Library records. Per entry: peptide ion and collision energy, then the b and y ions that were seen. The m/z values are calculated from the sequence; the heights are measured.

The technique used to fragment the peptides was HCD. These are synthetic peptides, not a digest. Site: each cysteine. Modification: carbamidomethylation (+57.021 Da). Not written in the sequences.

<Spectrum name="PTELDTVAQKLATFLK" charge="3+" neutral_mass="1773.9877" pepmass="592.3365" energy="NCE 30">
<mzs>839.475 788.951 147.113 692.434 199.108 724.430 667.888 1019.625 657.309 579.350 820.529 610.374 556.261 510.316 260.197 948.588 328.150 508.313 756.377 827.415 407.265 598.830 441.234 559.850</mzs>
<intensities>100 93 42 41 35 33 29 26 21 21 20 19 18 16 12 11 11 11 10 8 7 7 6 4</intensities>
<assignment>"y15^2+" "y14^2+" "y1" "y6" "b2" "y13^2+" "y12^2+" "y9" "b6" "y5" "y7" "y11^2+" "b5" "y9^2+" "y2" "y8" "b3" "y4" "b7" "b8" "y3" "b11^2+" "b4" "y10^2+"</assignment>
</Spectrum>

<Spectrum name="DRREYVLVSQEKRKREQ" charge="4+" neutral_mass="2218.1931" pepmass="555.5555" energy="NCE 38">
<mzs>551.310 422.759 147.076 688.352 644.360 700.902 594.826 279.143 623.831 560.315 516.285 750.436 214.622 466.751 360.675 831.968 559.801 410.209</mzs>
<intensities>100 61 48 33 31 30 22 15 12 11 11 9 8 7 7 7 6 4</intensities>
<assignment>"y8^2+" "y6^2+" "y1" "b11^2+" "y10^2+" "y11^2+" "y9^2+" "b4^2+" "b10^2+" "y4" "b8^2+" "y12^2+" "b3^2+" "b7^2+" "b5^2+" "y13^2+" "b9^2+" "b6^2+"</assignment>
</Spectrum>

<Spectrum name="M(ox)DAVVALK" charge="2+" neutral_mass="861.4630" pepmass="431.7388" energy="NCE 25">
<mzs>430.302 600.408 331.234 529.371 715.435 263.070 147.113 334.107 260.197 433.175 603.281 532.244 300.708 265.189</mzs>
<intensities>100 99 77 73 68 64 61 43 31 20 11 8 2 1</intensities>
<assignment>"y4" "y6" "y3" "y5" "y7" "b2" "y1" "b3" "y2" "b4" "b6" "b5" "y6^2+" "y5^2+"</assignment>
</Spectrum>